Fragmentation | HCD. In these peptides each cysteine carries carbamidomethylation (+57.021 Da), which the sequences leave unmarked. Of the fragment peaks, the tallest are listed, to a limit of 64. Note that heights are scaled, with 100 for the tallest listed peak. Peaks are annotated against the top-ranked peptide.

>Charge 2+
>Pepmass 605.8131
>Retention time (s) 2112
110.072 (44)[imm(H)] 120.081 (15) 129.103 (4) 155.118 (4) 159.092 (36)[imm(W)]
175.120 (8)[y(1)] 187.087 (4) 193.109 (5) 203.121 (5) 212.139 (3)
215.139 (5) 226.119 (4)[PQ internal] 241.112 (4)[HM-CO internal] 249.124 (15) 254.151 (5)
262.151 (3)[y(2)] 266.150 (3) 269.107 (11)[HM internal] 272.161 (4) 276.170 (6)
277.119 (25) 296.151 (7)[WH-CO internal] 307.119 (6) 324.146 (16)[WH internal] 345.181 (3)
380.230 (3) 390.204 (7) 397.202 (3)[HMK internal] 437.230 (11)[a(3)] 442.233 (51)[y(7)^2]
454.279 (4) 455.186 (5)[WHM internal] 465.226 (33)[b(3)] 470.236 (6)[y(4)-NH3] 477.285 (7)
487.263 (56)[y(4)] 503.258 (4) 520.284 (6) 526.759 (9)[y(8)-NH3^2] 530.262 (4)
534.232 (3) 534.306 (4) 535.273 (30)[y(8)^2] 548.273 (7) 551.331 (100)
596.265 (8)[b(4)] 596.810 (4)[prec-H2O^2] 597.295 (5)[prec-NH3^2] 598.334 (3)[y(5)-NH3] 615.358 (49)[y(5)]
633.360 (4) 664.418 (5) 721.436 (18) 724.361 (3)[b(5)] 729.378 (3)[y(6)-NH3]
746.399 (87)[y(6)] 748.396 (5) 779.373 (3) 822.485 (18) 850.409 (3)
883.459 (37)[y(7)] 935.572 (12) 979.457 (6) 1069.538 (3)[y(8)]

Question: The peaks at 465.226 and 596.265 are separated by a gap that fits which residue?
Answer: The gap comes to 131.039. The residue that fits is methionine (M), residue mass 131.040.

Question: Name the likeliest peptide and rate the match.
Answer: {"[+42.0106]-VWHMKPQSR": "secure, 99%"}